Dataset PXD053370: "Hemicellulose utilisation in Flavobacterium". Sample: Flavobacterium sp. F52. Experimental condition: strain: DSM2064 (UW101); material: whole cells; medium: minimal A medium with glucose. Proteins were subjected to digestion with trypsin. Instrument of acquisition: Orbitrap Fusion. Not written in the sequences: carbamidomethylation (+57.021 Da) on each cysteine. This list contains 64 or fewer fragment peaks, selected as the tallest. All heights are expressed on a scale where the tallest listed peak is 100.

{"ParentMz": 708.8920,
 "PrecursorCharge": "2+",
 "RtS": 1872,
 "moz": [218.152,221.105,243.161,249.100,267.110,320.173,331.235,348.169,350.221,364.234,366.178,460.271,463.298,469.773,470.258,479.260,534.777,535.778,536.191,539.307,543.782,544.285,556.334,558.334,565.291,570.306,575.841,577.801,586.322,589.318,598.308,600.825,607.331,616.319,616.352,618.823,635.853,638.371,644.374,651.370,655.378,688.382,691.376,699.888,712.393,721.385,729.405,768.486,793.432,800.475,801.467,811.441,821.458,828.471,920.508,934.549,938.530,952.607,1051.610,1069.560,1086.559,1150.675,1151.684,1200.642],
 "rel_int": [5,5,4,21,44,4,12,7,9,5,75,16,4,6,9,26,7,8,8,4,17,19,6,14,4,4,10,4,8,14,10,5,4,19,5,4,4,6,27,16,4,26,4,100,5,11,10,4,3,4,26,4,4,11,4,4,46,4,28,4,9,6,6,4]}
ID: EHVLHLVEELAK - 99%
Mods: none
Calculated monoisotopic mass: 1415.7773 Da
Precursor mass error: -5.5 ppm
Bond coverage: 11 of 11
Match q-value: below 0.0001
Order not fixed by the main ion series: none
Ions assigned:
* 699.888 = prec-H2O^2
* 366.178 = b3
* 938.530 = y8
* 267.110 = b2
* 1051.610 = y9
* 644.374 = y11^2
* 688.382 = y6
* 479.260 = b4
* 801.467 = y7
* 249.100 = b2-H2O
* 616.319 = b5
* 544.285 = b9^2 iso1
* 543.782 = b9^2
* 460.271 = y4
* 589.318 = y5
* 331.235 = y3
* 828.471 = b7
* 575.841 = y10^2
* 598.308 = b5-H2O
* 729.405 = b6
* 350.221 = int HVL
* 470.258 = b8-H2O^2
* 1086.559 = b9
* 348.169 = b3-H2O
* 534.777 = b9-H2O^2
* 1151.684 = y10 iso1
* 469.773 = y8^2
* 1150.675 = y10
* 218.152 = y2
* 364.234 = int LHL
* 463.298 = int VLHL
* 635.853 = b11^2
* 800.475 = a7
* 920.508 = y8-H2O